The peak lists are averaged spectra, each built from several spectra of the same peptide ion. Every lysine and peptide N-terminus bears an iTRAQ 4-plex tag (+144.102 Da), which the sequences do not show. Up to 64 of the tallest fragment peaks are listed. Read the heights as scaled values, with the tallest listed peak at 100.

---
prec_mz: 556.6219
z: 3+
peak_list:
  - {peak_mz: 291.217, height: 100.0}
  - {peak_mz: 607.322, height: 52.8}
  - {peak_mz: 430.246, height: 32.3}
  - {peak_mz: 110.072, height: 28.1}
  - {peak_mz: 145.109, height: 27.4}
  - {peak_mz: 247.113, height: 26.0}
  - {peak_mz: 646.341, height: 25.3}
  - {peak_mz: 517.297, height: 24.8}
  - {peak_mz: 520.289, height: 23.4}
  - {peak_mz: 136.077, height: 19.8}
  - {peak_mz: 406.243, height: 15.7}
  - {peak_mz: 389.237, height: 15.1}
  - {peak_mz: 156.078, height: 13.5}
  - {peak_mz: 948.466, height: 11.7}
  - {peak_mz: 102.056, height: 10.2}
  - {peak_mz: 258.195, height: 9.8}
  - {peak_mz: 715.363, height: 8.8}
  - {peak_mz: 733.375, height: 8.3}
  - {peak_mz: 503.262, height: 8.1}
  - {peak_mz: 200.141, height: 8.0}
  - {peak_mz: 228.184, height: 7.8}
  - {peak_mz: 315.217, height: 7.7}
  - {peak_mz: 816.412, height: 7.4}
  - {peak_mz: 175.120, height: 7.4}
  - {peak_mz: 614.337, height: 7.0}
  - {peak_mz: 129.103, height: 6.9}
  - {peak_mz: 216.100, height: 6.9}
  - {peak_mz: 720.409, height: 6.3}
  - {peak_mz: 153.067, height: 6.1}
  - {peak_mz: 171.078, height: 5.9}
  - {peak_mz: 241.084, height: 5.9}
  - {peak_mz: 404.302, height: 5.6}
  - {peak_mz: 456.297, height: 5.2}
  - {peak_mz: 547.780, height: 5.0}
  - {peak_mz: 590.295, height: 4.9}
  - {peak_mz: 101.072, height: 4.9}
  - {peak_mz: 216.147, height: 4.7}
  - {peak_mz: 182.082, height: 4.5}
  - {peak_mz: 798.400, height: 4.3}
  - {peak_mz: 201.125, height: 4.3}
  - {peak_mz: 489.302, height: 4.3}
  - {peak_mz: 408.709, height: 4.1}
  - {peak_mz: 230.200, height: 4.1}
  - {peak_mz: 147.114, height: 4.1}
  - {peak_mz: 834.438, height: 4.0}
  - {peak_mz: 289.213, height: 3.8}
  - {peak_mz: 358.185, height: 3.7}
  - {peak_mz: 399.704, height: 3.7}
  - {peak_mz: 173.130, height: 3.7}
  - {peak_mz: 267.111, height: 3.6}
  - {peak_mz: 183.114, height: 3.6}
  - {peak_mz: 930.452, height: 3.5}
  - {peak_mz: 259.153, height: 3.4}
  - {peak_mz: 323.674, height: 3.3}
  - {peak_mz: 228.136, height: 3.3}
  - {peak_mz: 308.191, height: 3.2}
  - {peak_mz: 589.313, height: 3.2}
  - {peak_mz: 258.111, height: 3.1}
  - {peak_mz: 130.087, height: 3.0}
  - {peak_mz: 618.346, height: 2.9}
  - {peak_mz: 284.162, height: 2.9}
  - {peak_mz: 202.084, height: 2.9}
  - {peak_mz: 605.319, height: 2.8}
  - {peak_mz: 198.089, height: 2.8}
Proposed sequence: LMQESTNISNDK
How sure: firm
Modifications: only the fixed ones; Calculated monoisotopic mass: 1666.8440 Da; Matched intensity: 63%; Cleavages seen: 10 of 11; Stretches of unproven order: T6-N7
Labelled peaks: 101.072 immonium Q, 102.056 immonium E, 145.109 intact tag, 173.130 internal-IS-CO, 183.114 internal-IS-H2O, 198.089 internal-TN-H2O, 200.141 internal-NI-CO, 201.125 internal-IS, 202.084 internal-SN, 216.100 internal-TN, 228.136 internal-NI, 230.200 a1, 258.111 internal-QE, 258.195 b1, 291.217 y1, 389.237 b2, 406.243 y2, 489.302 a3, 503.262 y3-NH3, 517.297 b3, 520.289 y3, 589.313 y4-H2O, 590.295 y4-NH3, 607.322 y4, 618.346 a4, 646.341 b4, 715.363 b5-H2O, 720.409 y5, 733.375 b5, 816.412 b6-H2O, 834.438 precursor²⁺, 930.452 b7-H2O, 948.466 b7

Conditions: Taxonomy: Plasmodium falciparum. The peptide ions were fragmented by HCD.